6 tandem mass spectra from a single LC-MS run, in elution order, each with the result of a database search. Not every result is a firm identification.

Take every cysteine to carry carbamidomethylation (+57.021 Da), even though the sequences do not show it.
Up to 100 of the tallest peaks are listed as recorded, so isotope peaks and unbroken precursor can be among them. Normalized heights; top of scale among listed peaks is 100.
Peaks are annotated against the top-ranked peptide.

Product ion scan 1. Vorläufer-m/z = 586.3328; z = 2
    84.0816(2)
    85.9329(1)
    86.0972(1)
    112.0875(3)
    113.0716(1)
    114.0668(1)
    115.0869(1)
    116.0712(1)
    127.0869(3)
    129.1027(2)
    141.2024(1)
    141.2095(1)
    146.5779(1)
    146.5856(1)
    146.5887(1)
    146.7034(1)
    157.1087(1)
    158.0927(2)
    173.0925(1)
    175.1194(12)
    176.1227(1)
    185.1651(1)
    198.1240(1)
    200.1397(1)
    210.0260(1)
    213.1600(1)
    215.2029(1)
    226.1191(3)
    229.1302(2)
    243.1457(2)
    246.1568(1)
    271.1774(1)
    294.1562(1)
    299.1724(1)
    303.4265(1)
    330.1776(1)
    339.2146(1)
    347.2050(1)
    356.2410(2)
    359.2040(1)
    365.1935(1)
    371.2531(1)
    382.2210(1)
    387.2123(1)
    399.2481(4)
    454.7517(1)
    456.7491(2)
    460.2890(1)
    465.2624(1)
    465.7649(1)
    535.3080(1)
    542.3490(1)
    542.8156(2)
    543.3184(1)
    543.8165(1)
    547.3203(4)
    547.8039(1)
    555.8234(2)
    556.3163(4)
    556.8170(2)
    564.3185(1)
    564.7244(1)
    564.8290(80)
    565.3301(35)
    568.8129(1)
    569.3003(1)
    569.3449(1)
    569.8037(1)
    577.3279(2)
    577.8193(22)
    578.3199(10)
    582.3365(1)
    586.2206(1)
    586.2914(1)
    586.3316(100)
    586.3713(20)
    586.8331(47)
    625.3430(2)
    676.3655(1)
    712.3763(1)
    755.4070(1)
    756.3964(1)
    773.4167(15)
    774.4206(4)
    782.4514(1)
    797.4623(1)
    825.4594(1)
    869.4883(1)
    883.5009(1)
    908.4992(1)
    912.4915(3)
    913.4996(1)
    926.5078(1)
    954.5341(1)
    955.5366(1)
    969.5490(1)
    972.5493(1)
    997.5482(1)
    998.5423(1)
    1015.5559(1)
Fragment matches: y1 +R = 175.1194; y2 +A = 246.1568; y3 +T = 347.2050; y4 +L = 460.2890; y5 +S = 547.3203; y6 +E = 676.3655; y7 +P = 773.4167; y7++ = 387.2123; y8++ +R = 465.2624; b2 +AK(+43.01) = 243.1457; b3 +R = 399.2481; b5 +PE = 625.3430; b6 +S = 712.3763; b7 +L = 825.4594; b8 +T = 926.5078; b9 +A = 997.5482; y1-H2O = 157.1087; y1-NH3 = 158.0927; y2-NH3 = 229.1302; y3-NH3 = 330.1776; y7-H2O = 755.4070; y7-NH3 = 756.3964; y8-NH3 = 912.4915; y8-NH3++ = 456.7491; b2-NH3 = 226.1191; b3-NH3 = 382.2210; b8-H2O = 908.4992; b8-H2O++ = 454.7517; a3 = 371.2531; a7 = 797.4623; a9 = 969.5490; p-H2O++ = 577.3279; p-NH3++ = 577.8193; p++ = 586.3316; internal TA = 173.0925; immonium L/I = 86.0972; immonium R-NH3 = 112.0875; y1 13C = 176.1227; y8++ 13C = 465.7649; p-NH3++ 13C = 578.3199; p++ 13C = 586.8331; y7 13C = 774.4206; y8-NH3 13C = 913.4996
Best hit: AK(+43.01)RPESLTAR [75%]; else (+43.01)-AKRPESLTAR [15%]
The peaks do not settle the modification site.

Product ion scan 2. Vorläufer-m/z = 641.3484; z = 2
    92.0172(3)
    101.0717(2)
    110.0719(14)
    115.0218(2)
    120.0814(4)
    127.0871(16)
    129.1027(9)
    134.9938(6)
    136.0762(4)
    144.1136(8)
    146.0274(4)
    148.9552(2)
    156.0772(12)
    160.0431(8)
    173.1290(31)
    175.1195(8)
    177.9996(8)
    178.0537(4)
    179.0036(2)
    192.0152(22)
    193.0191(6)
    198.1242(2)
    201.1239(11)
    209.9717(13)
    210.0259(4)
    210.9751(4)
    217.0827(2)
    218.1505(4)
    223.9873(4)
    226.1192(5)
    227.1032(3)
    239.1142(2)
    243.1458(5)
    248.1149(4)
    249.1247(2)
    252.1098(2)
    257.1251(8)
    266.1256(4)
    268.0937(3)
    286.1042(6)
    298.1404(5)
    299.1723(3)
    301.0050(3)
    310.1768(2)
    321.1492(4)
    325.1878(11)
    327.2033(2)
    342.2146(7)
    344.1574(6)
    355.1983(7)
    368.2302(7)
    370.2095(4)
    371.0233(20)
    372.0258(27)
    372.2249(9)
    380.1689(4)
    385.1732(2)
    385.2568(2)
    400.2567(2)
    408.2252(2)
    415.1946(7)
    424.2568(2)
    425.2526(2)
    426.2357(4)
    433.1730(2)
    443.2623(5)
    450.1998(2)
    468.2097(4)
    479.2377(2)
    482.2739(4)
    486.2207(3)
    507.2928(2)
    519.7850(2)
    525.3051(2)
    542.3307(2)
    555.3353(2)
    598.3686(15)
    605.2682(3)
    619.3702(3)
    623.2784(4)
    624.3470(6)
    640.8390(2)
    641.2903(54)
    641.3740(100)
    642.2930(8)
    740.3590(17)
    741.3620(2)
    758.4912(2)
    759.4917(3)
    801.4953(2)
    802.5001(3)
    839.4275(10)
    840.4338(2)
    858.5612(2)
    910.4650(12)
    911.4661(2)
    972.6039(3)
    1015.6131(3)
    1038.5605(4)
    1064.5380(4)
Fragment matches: y1 +H = 156.0772; y2 +T = 257.1251; y3 +S = 344.1574; y4 +A = 415.1946; y6++ +PE = 321.1492; y7 +V = 740.3590; y8 +V = 839.4275; y9 +A = 910.4650; y10 +K = 1038.5605; y10++ = 519.7850; b3 +(+43.01)-TVK = 372.2249; b4 +A = 443.2623; b5 +V = 542.3307; y2-H2O = 239.1142; y6-H2O = 623.2784; b2-H2O = 226.1192; b3-NH3 = 355.1983; b4-H2O = 425.2526; b4-NH3 = 426.2357; b5-NH3 = 525.3051; internal PEA = 298.1404; internal PEAS = 385.1732; internal PEAST = 486.2207; immonium H = 110.0719; y7 13C = 741.3620; y8 13C = 840.4338; y9 13C = 911.4661
Best hit: (+43.01)-TVKAVVPEASTH [65%]; else TVK(+43.01)AVVPEASTH [25%]
The peaks do not settle the modification site.

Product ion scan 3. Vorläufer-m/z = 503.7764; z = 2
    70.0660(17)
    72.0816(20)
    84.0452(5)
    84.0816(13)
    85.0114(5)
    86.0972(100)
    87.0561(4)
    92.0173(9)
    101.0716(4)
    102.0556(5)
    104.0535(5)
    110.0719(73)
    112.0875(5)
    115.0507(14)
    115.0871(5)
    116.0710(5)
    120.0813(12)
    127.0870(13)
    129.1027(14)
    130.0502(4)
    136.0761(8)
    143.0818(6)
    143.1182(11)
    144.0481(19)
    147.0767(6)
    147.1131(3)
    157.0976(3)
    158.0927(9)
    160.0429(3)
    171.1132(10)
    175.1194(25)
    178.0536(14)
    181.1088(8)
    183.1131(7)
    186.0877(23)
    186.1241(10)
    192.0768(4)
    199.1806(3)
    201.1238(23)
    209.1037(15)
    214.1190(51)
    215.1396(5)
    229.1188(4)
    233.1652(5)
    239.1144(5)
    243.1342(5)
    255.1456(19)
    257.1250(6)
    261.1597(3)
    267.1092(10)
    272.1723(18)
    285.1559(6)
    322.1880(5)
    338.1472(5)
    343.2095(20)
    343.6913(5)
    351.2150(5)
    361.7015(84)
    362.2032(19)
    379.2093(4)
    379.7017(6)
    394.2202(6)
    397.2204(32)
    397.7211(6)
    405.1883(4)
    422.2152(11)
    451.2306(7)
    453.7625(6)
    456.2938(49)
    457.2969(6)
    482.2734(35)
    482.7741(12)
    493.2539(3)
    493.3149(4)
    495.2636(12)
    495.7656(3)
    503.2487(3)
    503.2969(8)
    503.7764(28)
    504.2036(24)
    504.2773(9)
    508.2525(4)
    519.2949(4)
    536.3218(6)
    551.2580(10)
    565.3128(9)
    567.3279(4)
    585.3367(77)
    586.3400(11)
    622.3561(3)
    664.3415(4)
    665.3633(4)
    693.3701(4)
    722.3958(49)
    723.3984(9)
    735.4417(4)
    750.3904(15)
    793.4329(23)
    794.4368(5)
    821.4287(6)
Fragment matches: y1 +R = 175.1194; y2 +P = 272.1723; y3 +A = 343.2095; y4 +L = 456.2938; y5 +E = 585.3367; y6 +H = 722.3958; y6++ = 361.7015; y7 +A = 793.4329; y7++ = 397.2204; y8++ +L = 453.7625; b2 +(+43.01)-GL = 214.1190; b3 +A = 285.1559; b4 +H = 422.2152; b5 +E = 551.2580; b6 +L = 664.3415; y1-NH3 = 158.0927; y2-NH3 = 255.1456; y5-H2O = 567.3279; a2 = 186.1241; a4 = 394.2202; p-NH3++ = 495.2636; p++ = 503.7764; internal AH-CO = 181.1088; internal AH = 209.1037; internal EL-CO = 215.1396; internal HE-CO = 239.1144; internal EL = 243.1342; internal HE = 267.1092; internal LAH = 322.1880; internal AHE = 338.1472; internal LAHE = 451.2306; immonium P = 70.0660; immonium E-H2O = 84.0452; immonium L/I = 86.0972; immonium E = 102.0556; immonium H = 110.0719; immonium R-NH3 = 112.0875; y6++ 13C = 362.2032; y7++ 13C = 397.7211; y4 13C = 457.2969; p-NH3++ 13C = 495.7656; p++ 13C = 504.2773; y5 13C = 586.3400; y6 13C = 723.3984; y7 13C = 794.4368
Best hit: (+43.01)-GLAHELAPR [85%]
Explained intensity: 66%
Bonds covered: 8 of 8

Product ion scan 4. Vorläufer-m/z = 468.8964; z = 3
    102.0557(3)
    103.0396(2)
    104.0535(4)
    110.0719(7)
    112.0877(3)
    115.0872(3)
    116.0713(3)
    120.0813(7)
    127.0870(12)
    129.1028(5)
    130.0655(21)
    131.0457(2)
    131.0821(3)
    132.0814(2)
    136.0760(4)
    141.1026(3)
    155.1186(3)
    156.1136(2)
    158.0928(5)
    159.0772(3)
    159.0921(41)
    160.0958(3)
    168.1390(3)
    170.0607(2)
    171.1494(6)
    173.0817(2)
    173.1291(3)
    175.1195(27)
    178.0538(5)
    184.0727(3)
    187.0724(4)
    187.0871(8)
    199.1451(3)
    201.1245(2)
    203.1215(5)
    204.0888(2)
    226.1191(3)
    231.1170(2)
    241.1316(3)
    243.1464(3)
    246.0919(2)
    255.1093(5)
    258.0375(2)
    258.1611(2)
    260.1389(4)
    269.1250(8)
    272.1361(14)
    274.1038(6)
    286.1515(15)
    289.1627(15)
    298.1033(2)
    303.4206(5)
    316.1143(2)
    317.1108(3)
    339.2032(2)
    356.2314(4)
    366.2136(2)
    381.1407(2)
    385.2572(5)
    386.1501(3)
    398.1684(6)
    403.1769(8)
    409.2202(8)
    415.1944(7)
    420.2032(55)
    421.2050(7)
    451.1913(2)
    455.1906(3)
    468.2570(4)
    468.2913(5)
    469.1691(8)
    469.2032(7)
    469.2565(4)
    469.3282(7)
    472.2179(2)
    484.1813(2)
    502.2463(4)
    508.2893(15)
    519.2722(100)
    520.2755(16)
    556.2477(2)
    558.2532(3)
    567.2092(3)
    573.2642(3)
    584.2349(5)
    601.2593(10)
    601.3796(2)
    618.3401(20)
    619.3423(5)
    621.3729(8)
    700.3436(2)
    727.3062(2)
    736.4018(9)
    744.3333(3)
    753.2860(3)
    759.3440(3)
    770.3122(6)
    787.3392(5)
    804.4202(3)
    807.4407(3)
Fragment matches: y1 +R = 175.1195; y2 +N = 289.1627; y3 +M = 420.2032; y4 +V = 519.2722; y4++ = 260.1389; y5 +V = 618.3401; y6 +W = 804.4202; b2 +NK(+43.01) = 286.1515; b3 +E = 415.1944; b4 +G = 472.2179; b5 +E = 601.2593; b6 +W = 787.3392; y1-NH3 = 158.0928; y2-NH3 = 272.1361; y3-NH3 = 403.1769; y4-NH3 = 502.2463; b2-NH3 = 269.1250; b3-NH3 = 398.1684; b4-NH3 = 455.1906; b5-NH3 = 584.2349; b6-NH3 = 770.3122; a5 = 573.2642; a6 = 759.3440; internal EG-CO = 159.0772; internal VV-CO = 171.1494; internal EG = 187.0724; internal VV = 199.1451; internal VM-CO = 203.1215; internal VM = 231.1170; internal MN = 246.0919; internal EGE-H2O = 298.1033; internal EGE = 316.1143; immonium E = 102.0557; immonium M = 104.0535; immonium R-NH3 = 112.0877; immonium W = 159.0921; immonium W 13C = 160.0958; y3 13C = 421.2050; y4 13C = 520.2755; y5 13C = 619.3423
Best hit: NK(+43.01)EGEWVVMNR [50%]; else (+43.01)-NKEGEWVVMNR [35%]
The peaks do not settle the modification site.

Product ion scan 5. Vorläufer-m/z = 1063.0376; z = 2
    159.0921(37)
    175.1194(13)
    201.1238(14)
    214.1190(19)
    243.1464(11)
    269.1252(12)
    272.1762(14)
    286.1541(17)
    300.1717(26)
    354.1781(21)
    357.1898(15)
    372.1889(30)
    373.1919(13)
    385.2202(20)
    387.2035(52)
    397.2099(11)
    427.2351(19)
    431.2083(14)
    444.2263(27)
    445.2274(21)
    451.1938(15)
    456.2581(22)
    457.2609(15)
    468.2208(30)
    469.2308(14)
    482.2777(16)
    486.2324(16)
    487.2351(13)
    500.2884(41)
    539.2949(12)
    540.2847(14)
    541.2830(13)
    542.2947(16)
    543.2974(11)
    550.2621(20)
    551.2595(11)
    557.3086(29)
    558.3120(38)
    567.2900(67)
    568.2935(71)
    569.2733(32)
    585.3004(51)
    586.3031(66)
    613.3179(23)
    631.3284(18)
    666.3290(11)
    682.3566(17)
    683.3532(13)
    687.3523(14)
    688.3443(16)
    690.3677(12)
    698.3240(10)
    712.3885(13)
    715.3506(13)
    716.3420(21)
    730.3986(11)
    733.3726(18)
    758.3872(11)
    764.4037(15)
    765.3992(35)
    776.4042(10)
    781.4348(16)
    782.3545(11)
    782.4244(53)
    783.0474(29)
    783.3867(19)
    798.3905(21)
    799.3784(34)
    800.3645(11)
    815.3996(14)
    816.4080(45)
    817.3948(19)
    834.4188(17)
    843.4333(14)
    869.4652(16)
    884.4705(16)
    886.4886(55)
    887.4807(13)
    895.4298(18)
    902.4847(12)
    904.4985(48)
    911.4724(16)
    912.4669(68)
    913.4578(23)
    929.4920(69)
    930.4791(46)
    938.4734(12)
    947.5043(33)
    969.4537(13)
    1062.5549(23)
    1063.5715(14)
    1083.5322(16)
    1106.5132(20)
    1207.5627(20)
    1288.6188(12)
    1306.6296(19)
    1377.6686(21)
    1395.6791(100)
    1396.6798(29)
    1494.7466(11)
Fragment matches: y4 = 427.2351; y10 = 1083.5322; y14 = 1395.6791; y15 +V = 1494.7466; b2 +TV = 201.1238; b3 +W = 387.2035; b4 +I = 500.2884; b5 +M = 631.3284; b6 +V = 730.3986; y14-H2O = 1377.6686; b4-H2O = 482.2777; b5-H2O = 613.3179; b6-H2O = 712.3885; immonium W = 159.0921; y14 13C = 1396.6798
Best hit: TVWIMVPSGAPTEETVHTVA [90%]
Explained intensity: 18%
Bonds covered: 7 of 19

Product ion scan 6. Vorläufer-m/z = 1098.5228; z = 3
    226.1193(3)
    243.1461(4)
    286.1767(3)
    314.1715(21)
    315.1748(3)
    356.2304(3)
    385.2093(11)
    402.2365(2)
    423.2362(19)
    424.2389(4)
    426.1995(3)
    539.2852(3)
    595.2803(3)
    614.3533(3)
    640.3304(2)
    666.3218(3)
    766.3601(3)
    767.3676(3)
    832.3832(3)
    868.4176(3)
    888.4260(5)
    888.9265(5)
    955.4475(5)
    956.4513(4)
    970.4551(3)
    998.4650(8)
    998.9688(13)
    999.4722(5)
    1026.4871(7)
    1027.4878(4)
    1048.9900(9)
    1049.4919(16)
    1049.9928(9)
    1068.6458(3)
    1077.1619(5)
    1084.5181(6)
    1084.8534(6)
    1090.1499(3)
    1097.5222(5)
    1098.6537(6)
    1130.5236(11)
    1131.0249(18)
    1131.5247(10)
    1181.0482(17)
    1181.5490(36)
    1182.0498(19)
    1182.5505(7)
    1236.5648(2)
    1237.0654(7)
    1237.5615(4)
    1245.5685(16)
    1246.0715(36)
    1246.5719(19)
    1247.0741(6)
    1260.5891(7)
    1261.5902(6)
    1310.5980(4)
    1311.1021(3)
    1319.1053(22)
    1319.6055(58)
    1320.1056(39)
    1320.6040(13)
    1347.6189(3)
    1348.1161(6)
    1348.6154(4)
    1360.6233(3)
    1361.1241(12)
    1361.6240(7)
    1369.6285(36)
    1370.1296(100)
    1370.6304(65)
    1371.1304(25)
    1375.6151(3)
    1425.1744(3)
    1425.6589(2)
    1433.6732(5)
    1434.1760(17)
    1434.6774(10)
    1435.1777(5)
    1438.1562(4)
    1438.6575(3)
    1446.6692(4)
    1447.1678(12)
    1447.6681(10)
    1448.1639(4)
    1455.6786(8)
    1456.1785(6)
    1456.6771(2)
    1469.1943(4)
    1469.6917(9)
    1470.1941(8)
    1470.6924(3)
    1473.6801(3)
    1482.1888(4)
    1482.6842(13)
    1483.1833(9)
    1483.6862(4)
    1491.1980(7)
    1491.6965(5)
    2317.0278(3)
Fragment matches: y3 +FTR = 423.2362; y5 +GD = 595.2803; y6 +A = 666.3218; y7 +T = 767.3676; y8 +T = 868.4176; y9 +S = 955.4475; y10 +A = 1026.4871; y12 +YA = 1260.5891; y13 +D = 1375.6151; y14++ +R = 766.3601; y16++ +LM = 888.4260; y18++ +GY = 998.4650; y19++ +T = 1048.9900; y20++ +Y = 1130.5236; y21++ +T = 1181.0482; y22++ +E = 1245.5685; y23++ +F = 1319.1053; y24++ +T = 1369.6285; b3 +AEI = 314.1715; b4 +A = 385.2093; y8-NH3++ = 426.1995; y22-H2O++ = 1236.5648; y22-NH3++ = 1237.0654; y23-NH3++ = 1310.5980; y24-H2O++ = 1360.6233; y24-NH3++ = 1361.1241; y25-NH3++ = 1446.6692; y26-NH3++ = 1482.1888; b5-NH3 = 539.2852; b6-NH3 = 640.3304; b25-NH3++ = 1370.1296; a3 = 286.1767; internal AK(+43.01) = 243.1461; internal IAK(+43.01) = 356.2304; b3 13C = 315.1748; y3 13C = 424.2389; y16++ 13C = 888.9265; y9 13C = 956.4513; y18++ 13C = 998.9688; y18++ 13C2 = 999.4722; y10 13C = 1027.4878; y19++ 13C = 1049.4919; y19++ 13C2 = 1049.9928; y20++ 13C = 1131.0249; y20++ 13C2 = 1131.5247; y21++ 13C = 1181.5490; y21++ 13C2 = 1182.0498; y21++ 13C3 = 1182.5505; y22-NH3++ 13C = 1237.5615; y22++ 13C = 1246.0715; y22++ 13C2 = 1246.5719; y22++ 13C3 = 1247.0741; y12 13C = 1261.5902; y23-NH3++ 13C = 1311.1021; y23++ 13C = 1319.6055; y23++ 13C2 = 1320.1056; y23++ 13C3 = 1320.6040; y24-NH3++ 13C = 1361.6240; b25-NH3++ 13C = 1370.6304; b25-NH3++ 13C2 = 1371.1304; y25-NH3++ 13C = 1447.1678; y25-NH3++ 13C2 = 1447.6681; y25-NH3++ 13C3 = 1448.1639; y26-NH3++ 13C = 1482.6842; y26-NH3++ 13C2 = 1483.1833; y26-NH3++ 13C3 = 1483.6862
Best hit: AEIAK(+43.01)TFETYTGYLMRDYAASTTAGDFTR [90%]
Explained intensity: 84%
Bonds covered: 20 of 28

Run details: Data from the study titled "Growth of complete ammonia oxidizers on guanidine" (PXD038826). Taxonomy: Candidatus Nitrospira inopinata. Enzymatic digestion was performed using trypsin. Mass spectrometer: Q Exactive HF. Fragmentation method: HCD.